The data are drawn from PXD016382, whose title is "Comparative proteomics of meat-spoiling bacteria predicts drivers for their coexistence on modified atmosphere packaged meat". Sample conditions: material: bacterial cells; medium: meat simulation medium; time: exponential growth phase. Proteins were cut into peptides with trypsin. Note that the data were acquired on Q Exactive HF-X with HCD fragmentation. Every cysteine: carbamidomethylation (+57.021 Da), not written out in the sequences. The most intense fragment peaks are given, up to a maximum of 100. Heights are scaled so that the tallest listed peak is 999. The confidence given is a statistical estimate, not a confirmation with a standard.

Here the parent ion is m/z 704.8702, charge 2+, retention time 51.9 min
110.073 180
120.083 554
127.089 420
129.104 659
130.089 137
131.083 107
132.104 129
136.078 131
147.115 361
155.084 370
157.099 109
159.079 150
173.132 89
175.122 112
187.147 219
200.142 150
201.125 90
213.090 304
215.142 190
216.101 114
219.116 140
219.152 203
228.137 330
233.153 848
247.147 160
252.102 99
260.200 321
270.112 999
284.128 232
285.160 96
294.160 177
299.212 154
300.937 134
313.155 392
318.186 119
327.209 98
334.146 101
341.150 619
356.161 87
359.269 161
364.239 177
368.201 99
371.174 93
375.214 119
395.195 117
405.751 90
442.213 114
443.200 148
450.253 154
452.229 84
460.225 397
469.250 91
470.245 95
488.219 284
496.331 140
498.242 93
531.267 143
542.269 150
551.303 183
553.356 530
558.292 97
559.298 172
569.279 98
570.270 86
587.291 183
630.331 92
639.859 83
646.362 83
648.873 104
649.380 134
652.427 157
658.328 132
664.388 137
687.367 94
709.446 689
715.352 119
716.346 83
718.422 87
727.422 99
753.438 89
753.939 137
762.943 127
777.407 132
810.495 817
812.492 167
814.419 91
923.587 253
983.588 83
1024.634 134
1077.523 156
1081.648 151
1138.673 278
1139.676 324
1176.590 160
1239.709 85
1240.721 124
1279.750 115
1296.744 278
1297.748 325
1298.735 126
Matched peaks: 132.104 = y1, 233.153 = y2, 531.267 = b5, 777.407 = b7, 1077.523 = b10, 1176.590 = b11, 215.142 = y2-H2O, 120.083 = immonium F
Candidate: MKDGVFVENGVTL
Certainty: strong
Other contenders: none in contention
PTMs: none
Formula: C62H101N15O20S
Matched intensity: 11%
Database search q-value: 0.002
Precursor neutral mass: 1407.726 Da
Order not shown by the fragments: M1-V5, F6-V7, E8-G10
Likely co-fragmented peptide: GPDAFVAGVGTGGTLTGVGHVLK [z=3] - 147.115 = y1, 155.084 = b2, 260.200 = y2, 270.112 = b3, 341.150 = b4, 359.269 = y3, 488.219 = b5, 496.331 = y4, 553.356 = y5, 587.291 = b6, 652.427 = y6, 658.328 = b7, 709.446 = y7, 715.352 = b8, 810.495 = y8, 814.419 = b9, 923.587 = y9, 1024.634 = y10, 1081.648 = y11, 1138.673 = y12, 1296.744 = y14